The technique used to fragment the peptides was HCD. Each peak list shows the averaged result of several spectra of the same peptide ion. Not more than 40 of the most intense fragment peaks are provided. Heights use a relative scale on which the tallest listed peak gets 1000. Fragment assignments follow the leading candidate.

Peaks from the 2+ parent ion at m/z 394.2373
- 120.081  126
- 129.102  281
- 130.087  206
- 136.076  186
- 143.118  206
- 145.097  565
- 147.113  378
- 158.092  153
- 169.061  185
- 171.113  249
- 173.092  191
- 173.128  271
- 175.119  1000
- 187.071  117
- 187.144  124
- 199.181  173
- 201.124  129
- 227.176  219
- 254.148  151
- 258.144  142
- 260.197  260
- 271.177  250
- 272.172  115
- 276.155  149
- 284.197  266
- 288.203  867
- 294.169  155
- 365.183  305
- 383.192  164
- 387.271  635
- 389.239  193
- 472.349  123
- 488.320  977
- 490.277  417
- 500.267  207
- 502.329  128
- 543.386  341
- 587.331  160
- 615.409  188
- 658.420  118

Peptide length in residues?
7 residues long.

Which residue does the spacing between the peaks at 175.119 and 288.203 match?
A difference of 113.084 is observed; it matches leucine or isoleucine (L/I), residue mass 113.084.

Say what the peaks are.
y1 +R 175.119
y2 +L 288.203
y3 +V 387.271
y4 +T 488.320
y6 +GL 658.420
b2 +EG 187.071
b5 +LTV 500.267
y1-NH3 158.092
y2-NH3 271.177
b2-H2O 169.061
b4-H2O 383.192
int(GL-CO) 143.118
int(GL) 171.113
int(TV-CO) 173.128
int(TV) 201.124

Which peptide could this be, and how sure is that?
1) EGLTVLR (0.99)